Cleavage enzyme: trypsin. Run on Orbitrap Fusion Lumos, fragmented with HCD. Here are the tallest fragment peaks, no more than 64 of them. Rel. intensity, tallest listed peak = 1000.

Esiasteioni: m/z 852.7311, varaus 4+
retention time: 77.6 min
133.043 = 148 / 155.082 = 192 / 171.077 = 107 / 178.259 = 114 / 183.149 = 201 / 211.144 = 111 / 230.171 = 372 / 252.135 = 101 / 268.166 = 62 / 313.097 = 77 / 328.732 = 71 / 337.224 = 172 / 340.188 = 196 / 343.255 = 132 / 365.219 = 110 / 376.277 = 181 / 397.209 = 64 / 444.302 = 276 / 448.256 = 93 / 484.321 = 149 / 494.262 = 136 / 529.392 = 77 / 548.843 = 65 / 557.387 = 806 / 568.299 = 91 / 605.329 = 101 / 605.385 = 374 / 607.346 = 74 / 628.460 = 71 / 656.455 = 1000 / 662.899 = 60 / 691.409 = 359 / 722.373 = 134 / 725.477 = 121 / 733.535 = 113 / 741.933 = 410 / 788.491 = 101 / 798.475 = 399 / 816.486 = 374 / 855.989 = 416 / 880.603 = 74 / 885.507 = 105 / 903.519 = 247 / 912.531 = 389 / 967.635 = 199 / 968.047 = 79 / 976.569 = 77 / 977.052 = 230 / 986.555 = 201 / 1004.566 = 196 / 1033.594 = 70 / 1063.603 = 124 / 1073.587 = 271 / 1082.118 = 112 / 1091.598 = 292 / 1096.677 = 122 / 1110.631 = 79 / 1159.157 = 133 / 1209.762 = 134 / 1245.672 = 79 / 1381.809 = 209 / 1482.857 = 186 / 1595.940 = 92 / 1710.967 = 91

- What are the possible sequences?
  - [+229.1629]-LTLVC[+57.0215]STSPGPLELDLTGDLESFK[+229.1629]K[+229.1629] 0.99

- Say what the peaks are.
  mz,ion
656.455,b4
557.387,b3
855.989,y11²⁺
741.933,y9²⁺
798.475,y10²⁺
912.531,y12²⁺
605.385,y6²⁺
816.486,b5
230.171,cleaved tag
691.409,y8²⁺
1091.598,b8
444.302,b2
1073.587,b8-H2O
903.519,b6
977.052,y13²⁺
1381.809,y8
986.555,b7-H2O
183.149,internal PL-CO
967.635,y4
340.188,internal PLE
1004.566,b7
155.082,internal PG
1482.857,y9
376.277,y1
484.321,y4²⁺
133.043,immonium C(cam)
494.262,internal PGPLE
1209.762,y6
1159.157,y17²⁺
343.255,b1
1063.603,a8
1096.677,y5
733.535,y2
1082.118,y15²⁺
211.144,internal PL
365.219,internal PGPL
885.507,b6-H2O
252.135,internal PGP
788.491,a5
1595.940,y10
1710.967,y11
568.299,internal PLELD
1245.672,b10
968.047,y13-H2O²⁺
1110.631,y16²⁺
529.392,a3
976.569,a7
607.346,internal PGPLEL
880.603,y3
628.460,a4
1033.594,y14²⁺
548.843,y5²⁺
397.209,internal GPLE
268.166,internal GPL
662.899,y7²⁺

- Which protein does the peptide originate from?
  Rho GDP-dissociation inhibitor 1 (Arhgdia, G3GXB0), residues 75 to 99.

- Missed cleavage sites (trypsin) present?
  1 (after K24).